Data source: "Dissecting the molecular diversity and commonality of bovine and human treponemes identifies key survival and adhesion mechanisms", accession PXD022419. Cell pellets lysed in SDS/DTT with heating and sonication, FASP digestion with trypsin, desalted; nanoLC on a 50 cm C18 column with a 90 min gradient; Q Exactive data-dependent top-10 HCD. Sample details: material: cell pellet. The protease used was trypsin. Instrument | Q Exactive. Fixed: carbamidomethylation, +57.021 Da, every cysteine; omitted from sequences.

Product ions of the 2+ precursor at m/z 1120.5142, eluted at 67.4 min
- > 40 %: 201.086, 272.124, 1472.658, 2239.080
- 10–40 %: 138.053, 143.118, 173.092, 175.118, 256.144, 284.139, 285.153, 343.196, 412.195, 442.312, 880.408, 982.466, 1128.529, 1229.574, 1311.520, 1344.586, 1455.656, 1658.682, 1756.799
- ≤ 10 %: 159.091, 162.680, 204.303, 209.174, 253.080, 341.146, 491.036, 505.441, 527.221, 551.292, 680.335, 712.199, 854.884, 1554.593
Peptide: AEAVNPWQDTFTAEEFTQR
How sure: 0.99
Modified residues: none
Elemental formula: C99H142N26O34
Calculated mass: 2239.0182 Da
Backbone bonds with an ion: 9 of 18
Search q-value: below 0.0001
From protein: Coenzyme F420:L-glutamate ligase-like domain-containing protein (HMPREF9195_01228, A0AA87TF00)
Position in protein: 130-148
Peak identities: 201.086 -> b2, 272.124 -> b3, 1472.658 -> y12, 284.139 -> internal PW, 1229.574 -> y10, 256.144 -> internal PW-CO, 412.195 -> internal PWQ, 173.092 -> a2, 175.118 -> y1, 880.408 -> y7, 1128.529 -> y9, 285.153 -> internal AVN, 527.221 -> internal PWQD, 680.335 -> y5, 551.292 -> y4, 159.091 -> immonium W